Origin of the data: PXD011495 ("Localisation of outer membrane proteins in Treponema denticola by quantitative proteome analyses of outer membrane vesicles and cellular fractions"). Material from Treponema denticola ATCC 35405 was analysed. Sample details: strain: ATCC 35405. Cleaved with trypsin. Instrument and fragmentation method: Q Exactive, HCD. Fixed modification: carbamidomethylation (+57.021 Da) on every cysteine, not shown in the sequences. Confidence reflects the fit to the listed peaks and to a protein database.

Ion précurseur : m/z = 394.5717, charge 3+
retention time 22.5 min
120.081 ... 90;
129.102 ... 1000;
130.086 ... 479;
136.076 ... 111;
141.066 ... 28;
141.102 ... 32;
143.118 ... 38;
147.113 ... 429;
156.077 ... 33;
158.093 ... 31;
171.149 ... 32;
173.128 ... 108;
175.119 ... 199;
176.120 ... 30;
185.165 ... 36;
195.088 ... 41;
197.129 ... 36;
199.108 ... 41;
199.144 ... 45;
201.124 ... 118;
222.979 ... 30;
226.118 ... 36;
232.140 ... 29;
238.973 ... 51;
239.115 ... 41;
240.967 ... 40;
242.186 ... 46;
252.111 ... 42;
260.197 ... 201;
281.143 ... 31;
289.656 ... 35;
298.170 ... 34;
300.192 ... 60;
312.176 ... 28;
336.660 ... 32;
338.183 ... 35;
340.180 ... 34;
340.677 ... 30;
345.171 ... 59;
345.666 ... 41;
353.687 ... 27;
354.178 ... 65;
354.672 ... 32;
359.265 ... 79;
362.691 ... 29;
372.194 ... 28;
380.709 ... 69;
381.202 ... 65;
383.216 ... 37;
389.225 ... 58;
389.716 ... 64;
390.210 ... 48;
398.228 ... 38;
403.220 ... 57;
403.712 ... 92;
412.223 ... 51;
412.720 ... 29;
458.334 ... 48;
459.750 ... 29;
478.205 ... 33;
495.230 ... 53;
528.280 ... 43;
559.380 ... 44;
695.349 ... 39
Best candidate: KKDNHTVVLK
Certainty: 99%
Mods: none; Chemical formula: C52H92N16O15; Theoretical neutral mass: 1180.6928 Da; Backbone bonds with an ion: 6 of 9; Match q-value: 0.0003; Species: Treponema denticola; Stretches of unproven order: D3-H5
Ions assigned: b2^2+ 129.102, y1-NH3 130.086, y1 147.113, internal VV-CO 171.149, internal TV-CO 173.128, internal VV 199.144, internal TV 201.124, internal HT 239.115, y2-H2O 242.186, internal NH 252.111, y2 260.197, internal TVV 300.192, internal HTV 338.183, b6-H2O^2+ 353.687, b6-NH3^2+ 354.178, y3 359.265, b6^2+ 362.691, b7-H2O^2+ 403.220, b7-NH3^2+ 403.712, b7^2+ 412.223, y4 458.334, internal KDNH 495.230, y5 559.380